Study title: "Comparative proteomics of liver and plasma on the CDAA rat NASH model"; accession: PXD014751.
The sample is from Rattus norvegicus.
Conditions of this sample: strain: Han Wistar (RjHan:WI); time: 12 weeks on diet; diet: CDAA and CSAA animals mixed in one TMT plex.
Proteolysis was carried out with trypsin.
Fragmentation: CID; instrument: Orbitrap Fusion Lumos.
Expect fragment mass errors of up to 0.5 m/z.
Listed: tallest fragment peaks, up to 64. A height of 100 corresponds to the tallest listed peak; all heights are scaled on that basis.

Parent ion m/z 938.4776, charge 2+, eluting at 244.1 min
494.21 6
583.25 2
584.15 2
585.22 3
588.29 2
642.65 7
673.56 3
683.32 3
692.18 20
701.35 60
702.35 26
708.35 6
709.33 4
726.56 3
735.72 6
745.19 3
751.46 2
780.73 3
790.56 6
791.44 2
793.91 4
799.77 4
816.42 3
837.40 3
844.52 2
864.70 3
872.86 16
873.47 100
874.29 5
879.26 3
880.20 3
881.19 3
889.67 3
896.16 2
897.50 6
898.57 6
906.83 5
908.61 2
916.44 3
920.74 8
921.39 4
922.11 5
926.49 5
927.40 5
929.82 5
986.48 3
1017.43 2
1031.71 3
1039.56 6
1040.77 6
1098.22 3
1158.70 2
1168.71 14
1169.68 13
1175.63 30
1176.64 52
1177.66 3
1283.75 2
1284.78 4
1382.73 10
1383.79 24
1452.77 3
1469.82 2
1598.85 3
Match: (tmt)-EDNIPQLEDVSQFL
Assignment confidence: 0.99
Other possibilities: none close
Calculated monoisotopic mass: 1874.9465 Da; Intensity explained: 33%; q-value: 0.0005; Organism: Rattus norvegicus; Measured neutral mass: 1874.941 Da; Residues whose order the peaks leave open: E1-N3, P5-Q6, Q12-L14
Fragment matches: y(4)+ (494.21) | y(6)+ (708.35) | y(7)+ (837.40) | y(10)+ (1175.63) | b(3)+ (588.29) | b(4)+ (701.35) | b(6)+ (926.49) | b(7)+ (1039.56) | b(8)+ (1168.71) | b(9)+ (1283.75) | b(10)+ (1382.73) | b(11)+ (1469.82) | b(4)-H2O+ (683.32) | b(6)-H2O+ (908.61) | b(11)-NH3+ (1452.77) | a(6)+ (898.57) | b(4)+ 13C (702.35)